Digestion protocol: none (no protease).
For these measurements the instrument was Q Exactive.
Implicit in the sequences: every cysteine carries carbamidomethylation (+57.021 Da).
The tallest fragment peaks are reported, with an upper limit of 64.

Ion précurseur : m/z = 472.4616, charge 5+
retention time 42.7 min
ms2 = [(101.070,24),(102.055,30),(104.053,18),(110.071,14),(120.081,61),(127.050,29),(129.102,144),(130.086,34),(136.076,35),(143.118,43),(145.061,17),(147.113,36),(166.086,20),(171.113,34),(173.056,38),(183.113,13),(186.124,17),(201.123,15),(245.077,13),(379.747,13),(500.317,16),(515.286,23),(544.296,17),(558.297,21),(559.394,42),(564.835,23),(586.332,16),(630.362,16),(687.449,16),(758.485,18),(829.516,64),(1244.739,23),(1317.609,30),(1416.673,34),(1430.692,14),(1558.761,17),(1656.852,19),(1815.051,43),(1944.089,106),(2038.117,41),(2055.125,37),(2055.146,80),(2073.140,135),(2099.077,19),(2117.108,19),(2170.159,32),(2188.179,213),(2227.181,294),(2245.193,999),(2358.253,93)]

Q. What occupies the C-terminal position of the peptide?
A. Lysine (K).

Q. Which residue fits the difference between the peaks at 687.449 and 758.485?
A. Observed difference: 71.036. Matching residue: alanine (A). Residue mass: 71.037.

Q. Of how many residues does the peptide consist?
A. Number of residues: 22.

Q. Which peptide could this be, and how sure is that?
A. LGDEETVRKAMEAVAAQGKVKK [99%]

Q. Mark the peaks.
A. y1 +K = 147.113, y5 = 559.394, y6 +Q = 687.449, y7 +A = 758.485, y7++ = 379.747, y8 +A = 829.516, y10++ +AV = 500.317, y11++ +E = 564.835, y12++ +M = 630.362, y17 = 1815.051, y18 +E = 1944.089, y19 +E = 2073.140, y20 +D = 2188.179, y21 +G = 2245.193, b2 +LG = 171.113, b13 = 1430.692, y1-H2O = 129.102, y1-NH3 = 130.086, y19-H2O = 2055.146, y20-H2O = 2170.159, y21-H2O = 2227.181, a2 = 143.118, int. GD-CO = 145.061, int. GD = 173.056, int. TV-H2O = 183.113, int. GK = 186.124, int. TV = 201.123, int. DE = 245.077, immonium Q = 101.070, immonium E = 102.055, immonium M = 104.053

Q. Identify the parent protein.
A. Phosphoglycerate mutase 1 (Pgam1, Q9DBJ1), residues 233 to 254.

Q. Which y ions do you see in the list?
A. y1, y5, y6, y7, y8, y10, y11, y12, y17, y18, y19, y20 and y21.

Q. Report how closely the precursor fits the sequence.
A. The error is -0.9 ppm relative to the theoretical m/z of 472.4620.

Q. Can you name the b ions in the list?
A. b2 and b13.